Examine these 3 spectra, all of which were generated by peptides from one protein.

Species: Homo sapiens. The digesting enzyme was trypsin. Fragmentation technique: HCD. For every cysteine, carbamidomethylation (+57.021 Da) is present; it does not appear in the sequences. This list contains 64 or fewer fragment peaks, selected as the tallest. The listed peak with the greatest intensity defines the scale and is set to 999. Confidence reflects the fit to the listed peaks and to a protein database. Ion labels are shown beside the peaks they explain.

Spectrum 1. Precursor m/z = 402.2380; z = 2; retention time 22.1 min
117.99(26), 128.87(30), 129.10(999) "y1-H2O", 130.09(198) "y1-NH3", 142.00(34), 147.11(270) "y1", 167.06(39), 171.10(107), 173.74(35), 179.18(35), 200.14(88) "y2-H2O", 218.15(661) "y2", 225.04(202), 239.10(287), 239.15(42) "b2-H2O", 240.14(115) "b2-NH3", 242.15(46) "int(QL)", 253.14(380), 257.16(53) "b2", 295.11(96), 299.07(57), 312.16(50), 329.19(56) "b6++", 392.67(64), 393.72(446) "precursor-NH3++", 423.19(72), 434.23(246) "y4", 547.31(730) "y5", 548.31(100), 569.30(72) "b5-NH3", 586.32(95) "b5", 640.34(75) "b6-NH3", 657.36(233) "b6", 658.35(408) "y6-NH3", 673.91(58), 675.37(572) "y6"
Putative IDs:
1. KQLSEAK [very high]

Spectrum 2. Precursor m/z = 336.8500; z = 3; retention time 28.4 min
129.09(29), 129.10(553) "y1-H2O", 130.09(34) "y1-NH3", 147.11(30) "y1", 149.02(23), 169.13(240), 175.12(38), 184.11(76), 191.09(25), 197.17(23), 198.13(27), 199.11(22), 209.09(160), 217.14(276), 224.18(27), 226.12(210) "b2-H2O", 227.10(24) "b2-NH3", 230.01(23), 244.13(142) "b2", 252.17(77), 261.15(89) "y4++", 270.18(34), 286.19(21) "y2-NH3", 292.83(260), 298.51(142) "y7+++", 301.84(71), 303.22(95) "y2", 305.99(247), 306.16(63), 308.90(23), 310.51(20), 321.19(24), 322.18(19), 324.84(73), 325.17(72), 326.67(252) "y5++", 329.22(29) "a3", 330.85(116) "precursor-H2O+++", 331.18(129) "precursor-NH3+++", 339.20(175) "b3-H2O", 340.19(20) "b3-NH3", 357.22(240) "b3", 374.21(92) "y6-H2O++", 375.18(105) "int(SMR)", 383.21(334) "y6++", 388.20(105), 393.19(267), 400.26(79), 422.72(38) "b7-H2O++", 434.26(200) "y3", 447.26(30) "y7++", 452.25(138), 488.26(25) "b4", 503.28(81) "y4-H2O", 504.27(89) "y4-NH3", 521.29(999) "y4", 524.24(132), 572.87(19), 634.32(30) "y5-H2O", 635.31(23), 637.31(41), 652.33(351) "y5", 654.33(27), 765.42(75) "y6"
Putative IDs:
1. DKLMSMRK [high]

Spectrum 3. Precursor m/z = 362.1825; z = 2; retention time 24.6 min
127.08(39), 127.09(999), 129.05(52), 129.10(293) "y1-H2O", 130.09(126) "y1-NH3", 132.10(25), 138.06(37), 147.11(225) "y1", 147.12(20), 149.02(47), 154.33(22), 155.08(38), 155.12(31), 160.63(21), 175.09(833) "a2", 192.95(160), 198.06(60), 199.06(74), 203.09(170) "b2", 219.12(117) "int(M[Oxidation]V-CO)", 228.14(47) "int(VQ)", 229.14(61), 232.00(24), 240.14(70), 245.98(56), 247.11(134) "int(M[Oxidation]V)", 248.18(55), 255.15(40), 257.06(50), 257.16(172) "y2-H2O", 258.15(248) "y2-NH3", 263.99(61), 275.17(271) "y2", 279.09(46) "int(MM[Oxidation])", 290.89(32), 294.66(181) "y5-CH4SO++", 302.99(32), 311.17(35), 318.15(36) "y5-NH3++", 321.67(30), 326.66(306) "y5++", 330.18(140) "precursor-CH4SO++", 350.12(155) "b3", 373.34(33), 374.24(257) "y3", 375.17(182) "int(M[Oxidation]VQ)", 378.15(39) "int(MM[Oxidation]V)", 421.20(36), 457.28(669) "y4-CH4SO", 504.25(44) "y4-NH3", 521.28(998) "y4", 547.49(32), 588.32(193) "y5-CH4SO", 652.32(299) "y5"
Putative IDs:
1. AMM[Oxidation]VQK [very high]

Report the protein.
Cilia- and flagella-associated protein 36 (CFAP36, Q96G28).

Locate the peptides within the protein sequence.
AMMVQK (111-116), KQLSEAK (178-184), DKLMSMRK (281-288).

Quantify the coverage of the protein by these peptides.
A total of 21 of 342 residues (6%).